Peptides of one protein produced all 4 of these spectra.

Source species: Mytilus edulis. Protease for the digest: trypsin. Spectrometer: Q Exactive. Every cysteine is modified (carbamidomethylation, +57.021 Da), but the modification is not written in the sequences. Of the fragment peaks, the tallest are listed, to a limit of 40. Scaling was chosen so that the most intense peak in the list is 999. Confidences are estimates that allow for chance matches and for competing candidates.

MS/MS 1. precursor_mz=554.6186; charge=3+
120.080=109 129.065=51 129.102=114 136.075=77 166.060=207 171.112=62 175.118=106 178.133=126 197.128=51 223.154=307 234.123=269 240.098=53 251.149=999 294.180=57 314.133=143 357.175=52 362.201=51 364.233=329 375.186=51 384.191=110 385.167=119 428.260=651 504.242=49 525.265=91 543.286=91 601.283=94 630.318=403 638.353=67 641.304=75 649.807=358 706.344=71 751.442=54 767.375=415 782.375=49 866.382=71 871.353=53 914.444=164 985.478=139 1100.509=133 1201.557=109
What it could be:
1) LHLPTDAFHSDGPVR (near certain)
Assigned peaks: 120.080 [immonium F], 175.118 [y1], 197.128 [internal PV], 223.154 [a2], 251.149 [b2], 314.133 [internal PTD], 364.233 [b3], 375.186 [y7-H2O^2+], 384.191 [y7^2+], 385.167 [internal PTDA], 428.260 [y4], 543.286 [y5], 601.283 [y11^2+], 630.318 [y6], 649.807 [y12^2+], 706.344 [y13^2+], 767.375 [y7], 914.444 [y8], 985.478 [y9], 1100.509 [y10], 1201.557 [y11]

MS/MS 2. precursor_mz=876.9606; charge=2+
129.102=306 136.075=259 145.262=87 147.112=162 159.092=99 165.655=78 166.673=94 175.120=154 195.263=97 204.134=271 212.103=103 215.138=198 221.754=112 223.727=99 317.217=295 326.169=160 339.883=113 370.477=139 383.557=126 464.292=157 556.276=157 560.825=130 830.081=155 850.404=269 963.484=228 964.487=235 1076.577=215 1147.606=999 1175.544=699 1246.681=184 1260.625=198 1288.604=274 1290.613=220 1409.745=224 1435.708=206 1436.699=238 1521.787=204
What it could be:
1) ELTYVAIIDENGIFR (near certain)
Assigned peaks: 136.075 [immonium Y], 175.120 [y1], 215.138 [a2], 326.169 [b3-H2O], 850.404 [y7], 963.484 [y8], 964.487 [y8 isotope], 1076.577 [y9], 1246.681 [y11], 1409.745 [y12]

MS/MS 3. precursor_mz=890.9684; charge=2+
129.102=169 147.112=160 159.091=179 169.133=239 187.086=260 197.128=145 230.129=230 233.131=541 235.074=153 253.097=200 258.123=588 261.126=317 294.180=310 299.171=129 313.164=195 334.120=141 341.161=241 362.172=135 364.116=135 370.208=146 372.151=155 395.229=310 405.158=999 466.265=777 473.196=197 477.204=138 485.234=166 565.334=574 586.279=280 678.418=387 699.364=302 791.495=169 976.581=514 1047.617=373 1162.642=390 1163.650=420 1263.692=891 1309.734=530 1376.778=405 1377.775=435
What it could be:
1) AWM[+15.9949]ITDAGQIIVATFK (near certain)
Assigned peaks: 129.102 [y1-H2O], 147.112 [y1], 159.091 [immonium W], 230.129 [a2], 233.131 [internal M[+15.9949]I-CO], 258.123 [b2], 261.126 [internal M[+15.9949]I], 294.180 [y2], 299.171 [internal GQI], 334.120 [internal WM[+15.9949]], 341.161 [b3-CH4SO], 362.172 [internal M[+15.9949]IT], 370.208 [internal AGQI], 372.151 [internal DAGQ], 395.229 [y3], 405.158 [b3], 466.265 [y4], 565.334 [y5], 678.418 [y6], 791.495 [y7], 976.581 [y9], 1047.617 [y10], 1162.642 [y11], 1163.650 [y11 isotope], 1263.692 [y12], 1376.778 [y13], 1377.775 [y13 isotope]

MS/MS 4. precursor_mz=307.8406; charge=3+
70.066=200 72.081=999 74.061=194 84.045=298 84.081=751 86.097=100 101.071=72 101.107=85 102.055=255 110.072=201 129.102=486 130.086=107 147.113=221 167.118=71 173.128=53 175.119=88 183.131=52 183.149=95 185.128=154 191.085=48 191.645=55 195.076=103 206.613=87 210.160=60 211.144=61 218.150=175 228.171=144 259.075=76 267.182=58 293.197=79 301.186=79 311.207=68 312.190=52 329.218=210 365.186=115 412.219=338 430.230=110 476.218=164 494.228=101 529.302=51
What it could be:
1) KVTVEM[+15.9949]AK (near certain)
Assigned peaks: 72.081 [immonium V], 74.061 [y1^2+], 84.045 [immonium E-H2O], 84.081 [immonium K-NH3], 101.107 [a1], 102.055 [immonium E], 129.102 [y1-H2O], 130.086 [y1-NH3], 147.113 [y1], 210.160 [b2-H2O], 211.144 [b2-NH3], 218.150 [y2], 228.171 [b2], 301.186 [y3-CH4SO], 311.207 [b3-H2O], 312.190 [b3-NH3], 329.218 [b3], 365.186 [y3], 430.230 [y4-CH4SO], 476.218 [y4-H2O], 494.228 [y4], 529.302 [y5-CH4SO]

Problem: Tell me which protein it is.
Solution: Uncharacterized protein (MEDL_53270, A0A8S3UF80).

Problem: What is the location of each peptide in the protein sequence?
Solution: KVTVEMAK (380-387), ELTYVAIIDENGIFR (391-405), LHLPTDAFHSDGPVR (406-420), AWMITDAGQIIVATFK (430-445).

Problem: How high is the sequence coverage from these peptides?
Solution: Coverage: 54 of 458 residues, 12%.